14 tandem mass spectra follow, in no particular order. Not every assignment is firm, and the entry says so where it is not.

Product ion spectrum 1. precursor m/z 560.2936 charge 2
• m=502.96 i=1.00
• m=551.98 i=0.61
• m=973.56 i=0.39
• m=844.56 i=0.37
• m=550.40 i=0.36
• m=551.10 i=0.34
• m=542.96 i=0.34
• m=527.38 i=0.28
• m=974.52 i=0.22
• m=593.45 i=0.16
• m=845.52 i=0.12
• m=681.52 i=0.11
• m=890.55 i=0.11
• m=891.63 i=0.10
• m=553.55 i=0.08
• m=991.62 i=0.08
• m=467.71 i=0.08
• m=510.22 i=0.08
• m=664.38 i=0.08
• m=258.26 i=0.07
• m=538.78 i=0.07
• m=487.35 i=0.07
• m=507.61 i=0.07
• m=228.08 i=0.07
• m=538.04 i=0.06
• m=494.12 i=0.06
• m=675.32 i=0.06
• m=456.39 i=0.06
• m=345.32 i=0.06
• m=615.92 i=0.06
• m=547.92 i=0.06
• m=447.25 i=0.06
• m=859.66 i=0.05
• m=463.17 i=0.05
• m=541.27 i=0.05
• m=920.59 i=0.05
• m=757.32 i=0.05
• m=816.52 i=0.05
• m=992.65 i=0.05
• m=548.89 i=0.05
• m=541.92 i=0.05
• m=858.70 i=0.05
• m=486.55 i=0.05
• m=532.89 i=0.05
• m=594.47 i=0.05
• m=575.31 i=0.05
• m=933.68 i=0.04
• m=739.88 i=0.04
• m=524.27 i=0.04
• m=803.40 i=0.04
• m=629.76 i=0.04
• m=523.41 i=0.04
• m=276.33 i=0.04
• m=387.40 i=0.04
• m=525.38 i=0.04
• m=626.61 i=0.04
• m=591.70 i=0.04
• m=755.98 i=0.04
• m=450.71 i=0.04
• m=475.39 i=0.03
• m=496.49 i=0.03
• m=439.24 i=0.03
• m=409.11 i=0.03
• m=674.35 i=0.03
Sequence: QTC(cam)KNVLEK [65%]; else anything else [35%]
Marked peaks: [(276.33, "y2"), (890.55, "y7"), (991.62, "y8"), (844.56, "b7"), (973.56, "b8"), (258.26, "y2-H2O"), (551.10, "prec-H2O++"), (845.52, "b7 isotope"), (974.52, "b8 isotope"), (992.65, "y8 isotope")]

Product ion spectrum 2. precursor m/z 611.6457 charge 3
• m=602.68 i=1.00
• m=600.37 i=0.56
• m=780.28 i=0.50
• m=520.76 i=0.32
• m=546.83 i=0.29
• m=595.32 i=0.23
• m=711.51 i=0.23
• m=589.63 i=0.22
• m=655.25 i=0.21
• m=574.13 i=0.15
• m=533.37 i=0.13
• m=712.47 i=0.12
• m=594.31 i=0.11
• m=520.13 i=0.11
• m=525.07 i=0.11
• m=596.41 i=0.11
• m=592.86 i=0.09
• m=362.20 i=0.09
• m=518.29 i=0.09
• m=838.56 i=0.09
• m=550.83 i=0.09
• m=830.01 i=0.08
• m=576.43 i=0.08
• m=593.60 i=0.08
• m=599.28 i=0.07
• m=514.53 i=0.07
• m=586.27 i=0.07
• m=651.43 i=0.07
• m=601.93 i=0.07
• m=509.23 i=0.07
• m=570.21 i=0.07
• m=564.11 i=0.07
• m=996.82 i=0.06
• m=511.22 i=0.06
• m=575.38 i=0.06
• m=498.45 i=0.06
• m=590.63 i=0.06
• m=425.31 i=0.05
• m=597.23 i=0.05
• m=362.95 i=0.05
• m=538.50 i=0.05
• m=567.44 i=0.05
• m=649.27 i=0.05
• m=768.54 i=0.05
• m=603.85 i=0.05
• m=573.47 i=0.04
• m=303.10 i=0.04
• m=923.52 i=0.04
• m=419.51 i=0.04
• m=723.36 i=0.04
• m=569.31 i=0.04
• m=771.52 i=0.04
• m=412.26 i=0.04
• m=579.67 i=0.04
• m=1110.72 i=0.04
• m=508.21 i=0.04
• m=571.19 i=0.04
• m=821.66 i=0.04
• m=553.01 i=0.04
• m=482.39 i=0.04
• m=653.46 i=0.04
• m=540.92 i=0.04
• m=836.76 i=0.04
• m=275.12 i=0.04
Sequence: NC(cam)HLNENIDKGLLHR [99%]
Marked peaks: [(425.31, "y3"), (538.50, "y4"), (595.32, "y5"), (723.36, "y6"), (362.20, "y6++"), (838.56, "y7"), (533.37, "y9++"), (655.25, "y11++"), (711.51, "y12++"), (780.28, "y13++"), (520.76, "y13+++"), (275.12, "b2"), (412.26, "b3"), (525.07, "b4"), (830.01, "b14++"), (546.83, "b9-H2O++"), (596.41, "y5 isotope")]

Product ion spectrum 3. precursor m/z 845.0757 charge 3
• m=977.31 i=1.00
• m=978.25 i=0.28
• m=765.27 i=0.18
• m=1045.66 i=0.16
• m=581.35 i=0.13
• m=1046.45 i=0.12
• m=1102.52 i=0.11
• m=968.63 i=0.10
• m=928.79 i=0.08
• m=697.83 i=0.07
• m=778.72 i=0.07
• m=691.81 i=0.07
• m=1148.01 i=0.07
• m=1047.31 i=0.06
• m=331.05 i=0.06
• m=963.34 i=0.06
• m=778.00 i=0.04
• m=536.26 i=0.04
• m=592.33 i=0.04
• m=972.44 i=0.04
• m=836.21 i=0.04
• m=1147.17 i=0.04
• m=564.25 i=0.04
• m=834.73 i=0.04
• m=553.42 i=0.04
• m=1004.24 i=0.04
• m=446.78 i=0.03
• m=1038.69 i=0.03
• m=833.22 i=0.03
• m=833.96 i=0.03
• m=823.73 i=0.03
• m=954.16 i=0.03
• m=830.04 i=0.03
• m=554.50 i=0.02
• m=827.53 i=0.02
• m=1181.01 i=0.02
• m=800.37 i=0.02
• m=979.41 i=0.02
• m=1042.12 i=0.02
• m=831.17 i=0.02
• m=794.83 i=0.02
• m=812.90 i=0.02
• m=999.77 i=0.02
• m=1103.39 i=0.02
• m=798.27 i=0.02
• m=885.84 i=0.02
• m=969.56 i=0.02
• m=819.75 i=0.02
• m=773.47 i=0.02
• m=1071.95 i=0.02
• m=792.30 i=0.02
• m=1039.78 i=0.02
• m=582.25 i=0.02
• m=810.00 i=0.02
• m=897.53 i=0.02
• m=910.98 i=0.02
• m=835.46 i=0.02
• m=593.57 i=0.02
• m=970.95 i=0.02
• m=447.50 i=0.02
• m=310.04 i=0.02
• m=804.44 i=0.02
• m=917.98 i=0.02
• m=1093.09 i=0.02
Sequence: no peptide assigned

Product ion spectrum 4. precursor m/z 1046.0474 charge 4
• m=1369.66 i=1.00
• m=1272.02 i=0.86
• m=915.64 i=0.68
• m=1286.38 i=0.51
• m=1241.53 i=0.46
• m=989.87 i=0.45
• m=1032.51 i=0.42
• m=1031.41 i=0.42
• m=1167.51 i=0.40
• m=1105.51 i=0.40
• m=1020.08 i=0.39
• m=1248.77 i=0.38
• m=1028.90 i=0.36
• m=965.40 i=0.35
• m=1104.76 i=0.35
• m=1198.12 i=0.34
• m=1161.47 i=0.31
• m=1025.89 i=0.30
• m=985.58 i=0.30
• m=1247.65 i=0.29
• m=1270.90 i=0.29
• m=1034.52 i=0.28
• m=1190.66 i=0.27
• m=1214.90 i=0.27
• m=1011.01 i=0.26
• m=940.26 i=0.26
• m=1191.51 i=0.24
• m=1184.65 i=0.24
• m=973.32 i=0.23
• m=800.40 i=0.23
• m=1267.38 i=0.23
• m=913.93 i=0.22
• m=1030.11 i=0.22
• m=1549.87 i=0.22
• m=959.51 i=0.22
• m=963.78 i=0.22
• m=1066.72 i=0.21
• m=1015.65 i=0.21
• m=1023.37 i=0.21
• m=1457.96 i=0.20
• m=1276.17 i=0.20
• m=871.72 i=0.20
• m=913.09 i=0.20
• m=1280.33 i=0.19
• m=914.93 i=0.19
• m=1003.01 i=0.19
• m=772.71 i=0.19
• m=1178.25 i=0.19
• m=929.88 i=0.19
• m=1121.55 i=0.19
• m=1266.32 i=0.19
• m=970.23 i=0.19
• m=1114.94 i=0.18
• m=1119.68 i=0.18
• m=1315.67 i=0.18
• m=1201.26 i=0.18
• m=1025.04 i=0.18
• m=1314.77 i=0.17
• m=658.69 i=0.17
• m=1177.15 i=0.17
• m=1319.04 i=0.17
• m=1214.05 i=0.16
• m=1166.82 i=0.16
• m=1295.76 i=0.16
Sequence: unidentified

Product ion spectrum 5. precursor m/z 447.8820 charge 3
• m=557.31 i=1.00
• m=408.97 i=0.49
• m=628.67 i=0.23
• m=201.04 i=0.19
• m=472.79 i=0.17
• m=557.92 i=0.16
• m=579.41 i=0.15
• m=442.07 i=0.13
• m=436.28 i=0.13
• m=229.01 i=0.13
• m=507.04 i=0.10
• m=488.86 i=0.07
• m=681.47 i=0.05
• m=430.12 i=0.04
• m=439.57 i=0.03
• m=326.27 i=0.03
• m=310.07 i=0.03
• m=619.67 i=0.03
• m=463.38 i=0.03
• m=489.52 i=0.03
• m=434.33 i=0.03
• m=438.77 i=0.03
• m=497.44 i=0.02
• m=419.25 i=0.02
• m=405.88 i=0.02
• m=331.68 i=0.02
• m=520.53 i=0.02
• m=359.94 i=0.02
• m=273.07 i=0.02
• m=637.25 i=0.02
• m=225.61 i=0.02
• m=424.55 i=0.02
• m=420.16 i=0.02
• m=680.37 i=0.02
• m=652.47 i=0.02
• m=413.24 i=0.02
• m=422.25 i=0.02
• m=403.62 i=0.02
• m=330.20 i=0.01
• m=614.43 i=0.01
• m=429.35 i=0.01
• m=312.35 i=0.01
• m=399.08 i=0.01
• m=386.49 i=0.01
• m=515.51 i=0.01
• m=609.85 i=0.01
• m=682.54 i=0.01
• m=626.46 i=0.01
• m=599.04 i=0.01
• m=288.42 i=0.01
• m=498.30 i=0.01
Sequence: no confident match

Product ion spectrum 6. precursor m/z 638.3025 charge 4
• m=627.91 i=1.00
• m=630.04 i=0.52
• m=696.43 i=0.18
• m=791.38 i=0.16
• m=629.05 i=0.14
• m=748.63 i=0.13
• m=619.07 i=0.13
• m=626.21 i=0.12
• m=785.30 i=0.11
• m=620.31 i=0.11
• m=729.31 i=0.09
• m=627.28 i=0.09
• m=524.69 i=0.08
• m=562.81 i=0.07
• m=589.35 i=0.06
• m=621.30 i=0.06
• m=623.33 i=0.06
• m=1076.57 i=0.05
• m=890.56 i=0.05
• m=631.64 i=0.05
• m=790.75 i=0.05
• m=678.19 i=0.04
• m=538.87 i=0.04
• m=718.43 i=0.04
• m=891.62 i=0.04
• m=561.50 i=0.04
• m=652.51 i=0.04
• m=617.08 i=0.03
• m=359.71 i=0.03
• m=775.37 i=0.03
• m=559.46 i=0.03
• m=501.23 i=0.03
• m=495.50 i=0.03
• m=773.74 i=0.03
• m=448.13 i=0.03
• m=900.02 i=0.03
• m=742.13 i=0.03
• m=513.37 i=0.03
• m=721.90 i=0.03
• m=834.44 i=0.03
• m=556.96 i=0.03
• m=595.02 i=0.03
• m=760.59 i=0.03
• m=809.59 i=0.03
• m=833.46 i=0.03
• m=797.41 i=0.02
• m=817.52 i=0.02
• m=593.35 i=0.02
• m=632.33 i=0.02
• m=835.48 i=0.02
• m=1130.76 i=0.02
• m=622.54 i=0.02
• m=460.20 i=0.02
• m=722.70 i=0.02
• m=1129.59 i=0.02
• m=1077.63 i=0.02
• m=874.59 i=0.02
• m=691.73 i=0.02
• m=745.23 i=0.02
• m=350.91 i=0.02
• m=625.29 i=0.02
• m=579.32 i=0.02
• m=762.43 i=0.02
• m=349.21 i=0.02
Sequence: no confident match

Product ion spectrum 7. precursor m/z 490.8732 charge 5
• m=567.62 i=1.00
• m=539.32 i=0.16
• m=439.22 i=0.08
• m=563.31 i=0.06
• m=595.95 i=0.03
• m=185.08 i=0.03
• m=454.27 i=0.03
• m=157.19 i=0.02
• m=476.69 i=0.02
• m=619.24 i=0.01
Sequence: not identified

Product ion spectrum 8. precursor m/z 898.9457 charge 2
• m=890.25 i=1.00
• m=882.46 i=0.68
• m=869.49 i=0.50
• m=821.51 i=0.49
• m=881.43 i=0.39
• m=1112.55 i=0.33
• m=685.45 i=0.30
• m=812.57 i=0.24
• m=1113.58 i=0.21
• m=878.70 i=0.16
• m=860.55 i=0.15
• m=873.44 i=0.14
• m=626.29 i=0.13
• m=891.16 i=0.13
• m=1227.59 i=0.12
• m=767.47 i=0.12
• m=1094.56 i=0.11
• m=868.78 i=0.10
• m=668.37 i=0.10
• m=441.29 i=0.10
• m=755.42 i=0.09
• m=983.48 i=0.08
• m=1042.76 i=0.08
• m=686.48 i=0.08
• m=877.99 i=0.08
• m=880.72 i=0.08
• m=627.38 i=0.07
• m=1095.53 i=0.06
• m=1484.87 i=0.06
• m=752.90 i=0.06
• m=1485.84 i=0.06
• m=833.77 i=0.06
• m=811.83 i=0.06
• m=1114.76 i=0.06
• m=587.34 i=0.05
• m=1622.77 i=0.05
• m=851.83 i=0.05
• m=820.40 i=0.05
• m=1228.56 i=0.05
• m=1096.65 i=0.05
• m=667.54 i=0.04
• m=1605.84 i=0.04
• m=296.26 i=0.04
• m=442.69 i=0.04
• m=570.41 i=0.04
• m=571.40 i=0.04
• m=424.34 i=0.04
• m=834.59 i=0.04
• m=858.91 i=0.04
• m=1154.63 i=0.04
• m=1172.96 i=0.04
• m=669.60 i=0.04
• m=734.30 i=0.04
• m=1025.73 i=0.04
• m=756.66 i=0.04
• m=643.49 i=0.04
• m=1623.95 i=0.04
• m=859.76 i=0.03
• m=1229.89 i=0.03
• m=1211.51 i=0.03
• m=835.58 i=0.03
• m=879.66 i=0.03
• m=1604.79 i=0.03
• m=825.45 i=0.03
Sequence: unassigned

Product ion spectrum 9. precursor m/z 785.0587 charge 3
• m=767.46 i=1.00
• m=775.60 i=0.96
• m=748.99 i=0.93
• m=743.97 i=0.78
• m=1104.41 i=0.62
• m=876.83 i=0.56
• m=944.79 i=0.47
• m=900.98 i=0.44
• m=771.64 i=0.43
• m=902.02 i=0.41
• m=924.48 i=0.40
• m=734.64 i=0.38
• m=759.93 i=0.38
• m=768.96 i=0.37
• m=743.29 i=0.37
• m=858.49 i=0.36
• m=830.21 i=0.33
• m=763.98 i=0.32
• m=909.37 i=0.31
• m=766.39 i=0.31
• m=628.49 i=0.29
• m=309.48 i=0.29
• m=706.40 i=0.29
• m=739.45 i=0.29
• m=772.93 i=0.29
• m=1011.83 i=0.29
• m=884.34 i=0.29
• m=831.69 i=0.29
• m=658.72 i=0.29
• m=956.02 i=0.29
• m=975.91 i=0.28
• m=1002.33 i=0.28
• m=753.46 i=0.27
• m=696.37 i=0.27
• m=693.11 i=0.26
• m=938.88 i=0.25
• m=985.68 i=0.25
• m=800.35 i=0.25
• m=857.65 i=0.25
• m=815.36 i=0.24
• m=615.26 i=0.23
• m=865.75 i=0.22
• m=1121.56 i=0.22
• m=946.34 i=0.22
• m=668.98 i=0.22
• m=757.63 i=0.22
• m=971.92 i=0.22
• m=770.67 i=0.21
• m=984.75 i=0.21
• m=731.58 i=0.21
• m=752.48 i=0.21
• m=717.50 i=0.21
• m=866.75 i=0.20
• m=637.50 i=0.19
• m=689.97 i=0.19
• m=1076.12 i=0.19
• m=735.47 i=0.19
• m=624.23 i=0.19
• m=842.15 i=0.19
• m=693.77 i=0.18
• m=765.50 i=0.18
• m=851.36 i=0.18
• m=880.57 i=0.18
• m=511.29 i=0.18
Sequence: no peptide assigned

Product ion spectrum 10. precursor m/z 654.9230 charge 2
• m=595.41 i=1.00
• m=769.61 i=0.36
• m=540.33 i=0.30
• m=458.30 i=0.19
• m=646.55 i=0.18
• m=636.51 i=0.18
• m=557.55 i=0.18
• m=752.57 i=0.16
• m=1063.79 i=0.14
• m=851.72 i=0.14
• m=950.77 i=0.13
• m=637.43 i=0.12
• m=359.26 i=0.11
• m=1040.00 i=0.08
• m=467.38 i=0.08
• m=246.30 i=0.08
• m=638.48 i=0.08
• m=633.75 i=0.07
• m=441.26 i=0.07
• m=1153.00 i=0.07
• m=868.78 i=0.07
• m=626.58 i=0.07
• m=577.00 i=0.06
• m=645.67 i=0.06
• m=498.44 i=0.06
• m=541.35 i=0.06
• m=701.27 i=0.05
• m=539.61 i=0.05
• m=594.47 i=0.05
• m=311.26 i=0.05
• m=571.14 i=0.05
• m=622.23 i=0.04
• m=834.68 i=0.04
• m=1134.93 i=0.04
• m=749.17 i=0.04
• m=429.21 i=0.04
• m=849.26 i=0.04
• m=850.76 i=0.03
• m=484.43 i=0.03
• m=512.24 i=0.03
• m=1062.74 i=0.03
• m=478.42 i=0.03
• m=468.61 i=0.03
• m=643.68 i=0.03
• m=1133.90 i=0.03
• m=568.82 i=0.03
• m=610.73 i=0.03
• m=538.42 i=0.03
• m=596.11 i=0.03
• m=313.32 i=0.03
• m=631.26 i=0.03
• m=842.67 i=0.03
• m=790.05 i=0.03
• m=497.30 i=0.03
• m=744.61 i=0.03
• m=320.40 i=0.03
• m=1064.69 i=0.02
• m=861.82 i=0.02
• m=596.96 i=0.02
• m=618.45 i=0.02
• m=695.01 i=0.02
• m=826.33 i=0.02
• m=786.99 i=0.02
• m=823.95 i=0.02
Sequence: unknown

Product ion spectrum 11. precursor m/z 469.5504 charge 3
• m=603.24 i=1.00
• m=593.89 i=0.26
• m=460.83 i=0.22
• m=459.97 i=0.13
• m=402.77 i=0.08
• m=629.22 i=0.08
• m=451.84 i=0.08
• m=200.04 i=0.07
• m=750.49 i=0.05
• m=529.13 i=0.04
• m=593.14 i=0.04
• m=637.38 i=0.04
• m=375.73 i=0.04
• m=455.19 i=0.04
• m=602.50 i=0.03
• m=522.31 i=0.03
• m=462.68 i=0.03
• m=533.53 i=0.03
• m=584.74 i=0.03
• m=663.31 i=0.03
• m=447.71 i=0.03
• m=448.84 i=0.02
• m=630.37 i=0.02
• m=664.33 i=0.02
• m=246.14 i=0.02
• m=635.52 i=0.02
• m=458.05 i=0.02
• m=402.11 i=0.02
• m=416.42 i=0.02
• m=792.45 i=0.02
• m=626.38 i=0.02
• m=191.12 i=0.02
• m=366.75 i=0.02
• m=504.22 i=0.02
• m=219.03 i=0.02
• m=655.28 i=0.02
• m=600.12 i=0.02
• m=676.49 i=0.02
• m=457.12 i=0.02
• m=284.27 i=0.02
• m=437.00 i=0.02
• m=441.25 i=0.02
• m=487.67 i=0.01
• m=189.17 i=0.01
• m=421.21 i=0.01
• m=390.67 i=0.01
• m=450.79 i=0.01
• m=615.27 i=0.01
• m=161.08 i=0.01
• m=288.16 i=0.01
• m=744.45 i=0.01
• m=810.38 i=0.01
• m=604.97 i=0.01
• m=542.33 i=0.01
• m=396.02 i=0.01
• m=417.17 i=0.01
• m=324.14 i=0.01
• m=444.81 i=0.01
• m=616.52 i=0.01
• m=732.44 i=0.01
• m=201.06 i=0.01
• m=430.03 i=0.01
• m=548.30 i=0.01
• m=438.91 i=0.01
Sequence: unidentified

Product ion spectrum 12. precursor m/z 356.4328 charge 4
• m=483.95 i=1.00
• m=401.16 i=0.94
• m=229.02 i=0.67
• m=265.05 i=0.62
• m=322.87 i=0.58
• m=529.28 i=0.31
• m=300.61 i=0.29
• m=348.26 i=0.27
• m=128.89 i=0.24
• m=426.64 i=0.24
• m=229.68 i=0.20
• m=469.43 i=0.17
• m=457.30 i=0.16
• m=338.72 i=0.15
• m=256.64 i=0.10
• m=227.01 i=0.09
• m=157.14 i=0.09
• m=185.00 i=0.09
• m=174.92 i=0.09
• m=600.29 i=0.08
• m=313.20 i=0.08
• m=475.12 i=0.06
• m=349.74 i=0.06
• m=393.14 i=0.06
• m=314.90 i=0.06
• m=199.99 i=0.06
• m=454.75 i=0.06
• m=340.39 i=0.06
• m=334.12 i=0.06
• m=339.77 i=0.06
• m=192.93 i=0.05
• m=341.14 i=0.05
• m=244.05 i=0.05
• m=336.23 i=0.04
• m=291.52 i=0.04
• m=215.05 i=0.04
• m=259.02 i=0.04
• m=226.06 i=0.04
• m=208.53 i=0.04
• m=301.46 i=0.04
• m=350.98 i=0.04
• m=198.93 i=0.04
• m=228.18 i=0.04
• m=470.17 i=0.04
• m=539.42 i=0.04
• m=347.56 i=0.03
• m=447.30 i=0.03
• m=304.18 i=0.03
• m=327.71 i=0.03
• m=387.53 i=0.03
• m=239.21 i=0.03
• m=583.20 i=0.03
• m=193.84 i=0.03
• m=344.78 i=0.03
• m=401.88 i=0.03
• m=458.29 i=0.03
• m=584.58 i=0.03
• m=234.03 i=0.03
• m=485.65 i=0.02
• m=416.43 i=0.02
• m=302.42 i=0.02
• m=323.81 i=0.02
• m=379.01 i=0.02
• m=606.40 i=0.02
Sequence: no confident match

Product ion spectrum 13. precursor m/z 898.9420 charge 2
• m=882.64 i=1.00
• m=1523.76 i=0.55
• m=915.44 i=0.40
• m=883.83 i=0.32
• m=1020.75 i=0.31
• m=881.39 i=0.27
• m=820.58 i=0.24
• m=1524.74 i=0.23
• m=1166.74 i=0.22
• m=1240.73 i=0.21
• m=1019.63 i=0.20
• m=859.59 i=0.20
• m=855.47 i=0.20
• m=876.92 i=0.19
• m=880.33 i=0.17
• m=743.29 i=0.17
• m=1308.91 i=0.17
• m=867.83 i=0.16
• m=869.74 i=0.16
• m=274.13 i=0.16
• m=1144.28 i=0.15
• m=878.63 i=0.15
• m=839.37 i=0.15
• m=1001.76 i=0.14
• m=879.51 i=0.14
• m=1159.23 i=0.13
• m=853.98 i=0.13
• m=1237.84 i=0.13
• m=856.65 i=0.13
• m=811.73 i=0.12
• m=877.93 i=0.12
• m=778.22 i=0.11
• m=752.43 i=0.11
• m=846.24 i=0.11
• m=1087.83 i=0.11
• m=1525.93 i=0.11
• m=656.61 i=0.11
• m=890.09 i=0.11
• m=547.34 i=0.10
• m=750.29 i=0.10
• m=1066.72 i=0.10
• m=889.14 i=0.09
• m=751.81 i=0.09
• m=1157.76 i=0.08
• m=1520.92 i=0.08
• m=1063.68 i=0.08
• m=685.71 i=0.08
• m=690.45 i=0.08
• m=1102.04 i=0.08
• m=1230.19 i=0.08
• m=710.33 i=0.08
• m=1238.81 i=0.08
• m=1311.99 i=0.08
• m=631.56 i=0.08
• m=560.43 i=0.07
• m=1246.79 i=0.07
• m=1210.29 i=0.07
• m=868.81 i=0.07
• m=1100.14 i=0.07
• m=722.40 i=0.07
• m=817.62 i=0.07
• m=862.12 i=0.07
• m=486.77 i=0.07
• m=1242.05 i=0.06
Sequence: AC(cam)KEAAFHPEVAPDVR [99%]
Marked peaks: [(274.13, "y2"), (656.61, "y6"), (882.64, "y8"), (1019.63, "y9"), (1166.74, "y10"), (1237.84, "y11"), (1308.91, "y12"), (560.43, "b5"), (631.56, "b6"), (778.22, "b7"), (915.44, "b8"), (1240.73, "b11"), (1523.76, "b14"), (890.09, "prec-H2O++"), (883.83, "y8 isotope"), (1238.81, "y11 isotope"), (1524.74, "b14 isotope")]

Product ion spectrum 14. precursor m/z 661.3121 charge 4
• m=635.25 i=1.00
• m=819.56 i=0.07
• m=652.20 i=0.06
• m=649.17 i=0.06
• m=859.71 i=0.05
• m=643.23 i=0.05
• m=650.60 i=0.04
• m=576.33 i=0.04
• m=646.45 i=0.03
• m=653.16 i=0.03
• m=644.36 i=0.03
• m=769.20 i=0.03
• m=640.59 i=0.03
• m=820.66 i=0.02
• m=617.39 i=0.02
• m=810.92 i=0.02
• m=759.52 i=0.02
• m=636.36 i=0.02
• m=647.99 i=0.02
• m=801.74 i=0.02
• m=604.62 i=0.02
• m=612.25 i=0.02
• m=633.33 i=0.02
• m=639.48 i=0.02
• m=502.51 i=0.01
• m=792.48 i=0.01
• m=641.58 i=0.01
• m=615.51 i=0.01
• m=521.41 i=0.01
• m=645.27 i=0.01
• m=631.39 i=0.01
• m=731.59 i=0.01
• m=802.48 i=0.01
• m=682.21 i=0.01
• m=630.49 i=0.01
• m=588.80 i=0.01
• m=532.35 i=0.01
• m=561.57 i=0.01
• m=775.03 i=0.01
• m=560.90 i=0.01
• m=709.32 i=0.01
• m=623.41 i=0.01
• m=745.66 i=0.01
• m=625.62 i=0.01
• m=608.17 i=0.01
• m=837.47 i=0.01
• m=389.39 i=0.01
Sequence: unassigned

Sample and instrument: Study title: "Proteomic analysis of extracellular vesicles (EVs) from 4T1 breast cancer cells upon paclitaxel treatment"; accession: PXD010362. Sample from Mus musculus. The spectra were recorded on LTQ Orbitrap Elite. Low-resolution MS/MS; allow 0.5 m/z on fragment masses.